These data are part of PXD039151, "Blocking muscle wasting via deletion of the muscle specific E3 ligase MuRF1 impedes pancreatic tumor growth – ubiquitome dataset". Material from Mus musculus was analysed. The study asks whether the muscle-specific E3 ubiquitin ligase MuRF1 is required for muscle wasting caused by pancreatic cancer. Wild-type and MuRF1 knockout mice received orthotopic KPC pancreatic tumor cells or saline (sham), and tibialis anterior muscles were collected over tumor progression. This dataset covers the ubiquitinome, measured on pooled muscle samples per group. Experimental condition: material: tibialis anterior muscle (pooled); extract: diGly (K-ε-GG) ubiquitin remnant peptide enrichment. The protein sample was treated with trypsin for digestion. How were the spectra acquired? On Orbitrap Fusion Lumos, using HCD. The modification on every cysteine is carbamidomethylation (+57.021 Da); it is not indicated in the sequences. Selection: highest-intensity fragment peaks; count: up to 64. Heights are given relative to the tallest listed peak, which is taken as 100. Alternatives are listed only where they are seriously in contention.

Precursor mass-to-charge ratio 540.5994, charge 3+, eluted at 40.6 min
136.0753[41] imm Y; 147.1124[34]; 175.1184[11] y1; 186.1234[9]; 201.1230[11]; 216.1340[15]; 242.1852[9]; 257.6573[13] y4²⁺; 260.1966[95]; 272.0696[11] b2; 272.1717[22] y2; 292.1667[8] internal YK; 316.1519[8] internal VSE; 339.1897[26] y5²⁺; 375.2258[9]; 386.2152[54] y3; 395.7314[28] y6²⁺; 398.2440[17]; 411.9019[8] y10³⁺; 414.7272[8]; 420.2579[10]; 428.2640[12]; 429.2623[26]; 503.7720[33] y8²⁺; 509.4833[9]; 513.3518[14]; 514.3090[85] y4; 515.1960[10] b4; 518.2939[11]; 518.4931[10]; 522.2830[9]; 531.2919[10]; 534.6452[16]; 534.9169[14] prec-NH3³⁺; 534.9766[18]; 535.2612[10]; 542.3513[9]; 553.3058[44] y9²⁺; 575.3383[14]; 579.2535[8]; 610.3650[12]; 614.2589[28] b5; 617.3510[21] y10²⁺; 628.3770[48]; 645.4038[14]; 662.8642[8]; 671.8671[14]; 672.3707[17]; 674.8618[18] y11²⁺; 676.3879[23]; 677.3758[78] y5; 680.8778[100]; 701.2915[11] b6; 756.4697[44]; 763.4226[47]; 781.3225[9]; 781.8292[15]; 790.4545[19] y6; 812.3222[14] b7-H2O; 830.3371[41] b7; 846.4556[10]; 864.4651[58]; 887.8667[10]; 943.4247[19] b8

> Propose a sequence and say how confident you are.
CQ(-17.03)DKVSELYKNPR (prob. 0.90)